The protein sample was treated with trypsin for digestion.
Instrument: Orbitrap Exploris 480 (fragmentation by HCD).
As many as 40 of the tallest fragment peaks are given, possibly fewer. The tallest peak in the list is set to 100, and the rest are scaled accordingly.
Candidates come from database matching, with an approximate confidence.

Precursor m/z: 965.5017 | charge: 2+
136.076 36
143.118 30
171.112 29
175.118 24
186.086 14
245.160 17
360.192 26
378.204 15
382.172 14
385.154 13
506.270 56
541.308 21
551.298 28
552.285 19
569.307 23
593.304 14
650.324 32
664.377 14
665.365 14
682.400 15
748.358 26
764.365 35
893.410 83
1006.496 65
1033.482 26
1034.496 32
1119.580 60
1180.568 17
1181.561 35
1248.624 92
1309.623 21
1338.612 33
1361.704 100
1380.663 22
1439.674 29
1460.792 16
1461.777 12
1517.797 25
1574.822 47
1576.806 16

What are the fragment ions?
y1 +R at 175.12, y4 +PAY at 506.27, y5 +S at 593.30, y6 +G at 650.32, y7 +N at 764.37, y8 +E at 893.41, y9 +I at 1006.50, y10 +L at 1119.58, y11 +E at 1248.62, y12 +I at 1361.70, y13 +V at 1460.79, y14 +G at 1517.80, y15 +G at 1574.82, b2 +GI at 171.11, b7 at 569.31, b8 +I at 682.40, b7-18 at 551.30, b7-17 at 552.29, b8-18 at 664.38, b8-17 at 665.37, a2 at 143.12, a7 at 541.31, internal-GQ at 186.09, immonium Y at 136.08

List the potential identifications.
- GIGQGGVIELIENGSPAYR	0.99

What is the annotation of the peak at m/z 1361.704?
The ion y12 accounts for m/z 1361.704: the last 12 residues (IELIENGSPAYR), charge 1+.

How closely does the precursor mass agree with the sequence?
The theoretical value, m/z 965.5051, yields a relative error of -3.5 ppm.

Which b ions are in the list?
b2, b7 and b8.

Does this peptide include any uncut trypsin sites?
No missed cleavages.